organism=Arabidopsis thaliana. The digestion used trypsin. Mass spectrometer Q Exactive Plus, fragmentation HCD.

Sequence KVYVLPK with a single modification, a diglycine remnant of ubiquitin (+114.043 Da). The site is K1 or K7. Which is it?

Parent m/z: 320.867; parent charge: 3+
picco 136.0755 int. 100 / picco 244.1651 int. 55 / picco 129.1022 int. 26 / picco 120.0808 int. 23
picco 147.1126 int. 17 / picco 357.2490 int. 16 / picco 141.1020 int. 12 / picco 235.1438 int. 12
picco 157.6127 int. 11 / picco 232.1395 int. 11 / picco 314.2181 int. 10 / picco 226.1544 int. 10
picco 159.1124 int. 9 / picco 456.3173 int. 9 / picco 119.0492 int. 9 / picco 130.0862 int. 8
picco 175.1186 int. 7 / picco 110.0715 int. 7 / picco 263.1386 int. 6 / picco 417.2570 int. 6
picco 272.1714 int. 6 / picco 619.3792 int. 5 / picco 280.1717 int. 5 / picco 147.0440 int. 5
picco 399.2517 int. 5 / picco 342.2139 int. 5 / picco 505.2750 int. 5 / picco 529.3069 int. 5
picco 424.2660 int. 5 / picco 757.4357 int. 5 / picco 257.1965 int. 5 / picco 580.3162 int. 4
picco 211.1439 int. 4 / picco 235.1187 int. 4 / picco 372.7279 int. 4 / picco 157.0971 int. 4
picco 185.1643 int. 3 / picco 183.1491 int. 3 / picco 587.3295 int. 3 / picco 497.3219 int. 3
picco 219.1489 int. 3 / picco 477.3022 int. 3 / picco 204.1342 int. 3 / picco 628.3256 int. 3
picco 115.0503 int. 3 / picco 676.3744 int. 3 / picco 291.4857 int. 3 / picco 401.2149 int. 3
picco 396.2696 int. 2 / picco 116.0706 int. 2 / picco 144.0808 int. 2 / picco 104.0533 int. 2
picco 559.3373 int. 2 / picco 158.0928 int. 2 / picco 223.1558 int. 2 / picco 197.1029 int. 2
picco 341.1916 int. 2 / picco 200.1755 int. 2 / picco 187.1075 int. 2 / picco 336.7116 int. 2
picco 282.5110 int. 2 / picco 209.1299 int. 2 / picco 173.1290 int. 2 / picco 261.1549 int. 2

The modification is placed on K1, which gives K[GG]VYVLPK. Judged by y1 at 147.1126, y2 at 244.1651 and y3 at 357.2490, the fit is to K1 and not to K7.

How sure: very high
Annotated peaks: 129.1022 is y1-H2O, 130.0862 is y1-NH3, 136.0755 is immonium Y, 147.1126 is y1, 183.1491 is int(LP-CO), 211.1439 is int(LP), 226.1544 is y2-H2O, 235.1438 is int(VY-CO), 244.1651 is y2, 263.1386 is int(VY), 314.2181 is a2, 342.2139 is b2, 357.2490 is y3, 456.3173 is y4, 505.2750 is b3, 619.3792 is y5